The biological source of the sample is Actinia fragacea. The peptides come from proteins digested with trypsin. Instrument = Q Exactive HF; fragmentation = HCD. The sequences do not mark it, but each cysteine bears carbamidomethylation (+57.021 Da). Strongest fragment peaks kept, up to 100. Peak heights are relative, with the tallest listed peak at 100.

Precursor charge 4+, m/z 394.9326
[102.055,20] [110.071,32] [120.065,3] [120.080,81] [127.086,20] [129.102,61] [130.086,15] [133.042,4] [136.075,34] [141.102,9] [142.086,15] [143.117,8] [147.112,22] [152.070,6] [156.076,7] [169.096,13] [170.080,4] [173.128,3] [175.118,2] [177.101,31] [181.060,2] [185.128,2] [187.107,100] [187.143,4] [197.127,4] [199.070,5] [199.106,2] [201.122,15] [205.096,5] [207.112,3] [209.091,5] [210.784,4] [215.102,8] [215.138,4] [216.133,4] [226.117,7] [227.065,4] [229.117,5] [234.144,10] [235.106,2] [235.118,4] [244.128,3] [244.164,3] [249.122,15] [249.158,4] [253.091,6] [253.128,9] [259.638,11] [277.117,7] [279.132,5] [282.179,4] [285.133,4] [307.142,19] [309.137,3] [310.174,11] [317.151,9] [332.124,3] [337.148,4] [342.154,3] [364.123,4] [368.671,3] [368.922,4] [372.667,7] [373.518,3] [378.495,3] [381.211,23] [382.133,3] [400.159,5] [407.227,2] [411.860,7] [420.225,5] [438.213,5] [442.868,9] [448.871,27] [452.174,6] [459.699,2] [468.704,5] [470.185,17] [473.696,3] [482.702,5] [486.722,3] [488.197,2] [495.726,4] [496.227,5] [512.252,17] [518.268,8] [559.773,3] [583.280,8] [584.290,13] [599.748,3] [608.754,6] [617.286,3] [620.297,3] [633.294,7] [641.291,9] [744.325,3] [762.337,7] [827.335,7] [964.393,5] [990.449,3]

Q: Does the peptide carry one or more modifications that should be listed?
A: The answer is no.

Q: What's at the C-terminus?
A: Residue: lysine (K).

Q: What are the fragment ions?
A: 102.055 Imm-E, 110.071 Imm-H, 120.080 Imm-F, 129.102 y1-H2O, 130.086 y1-NH3, 147.112 y1, 187.107 a2, 215.102 b2, 216.133 y2-H2O, 234.144 y2, 259.638 y4²⁺, 285.133 b5-H2O²⁺, 317.151 y5²⁺, 364.123 EDH-H2O internal, 372.667 y6-H2O²⁺, 373.518 y9³⁺, 381.211 y3, 382.133 EDH internal, 400.159 DHF internal, 411.860 y10³⁺, 438.213 y7²⁺, 486.722 y8-H2O²⁺, 488.197 EDKD internal, 495.726 y8²⁺, 496.227 y8²⁺ M+1, 518.268 y4, 559.773 y9²⁺, 617.286 y10²⁺, 633.294 y5, 744.325 y6-H2O, 762.337 y6, 990.449 y8

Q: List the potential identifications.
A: DVEDKDLEDHFSK
Assignment confidence: 0.99
Runners-up: none

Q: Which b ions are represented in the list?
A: b2.

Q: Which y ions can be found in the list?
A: y1, y2, y3, y4, y5, y6, y7, y8, y9 and y10.

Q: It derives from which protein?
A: Glycine-rich RNA-binding protein-like isoform X1 (LOC116299049, A0A6P8I4P7, Actinia tenebrosa), residues 16 to 28 (not unique: other genes encoding it, 1).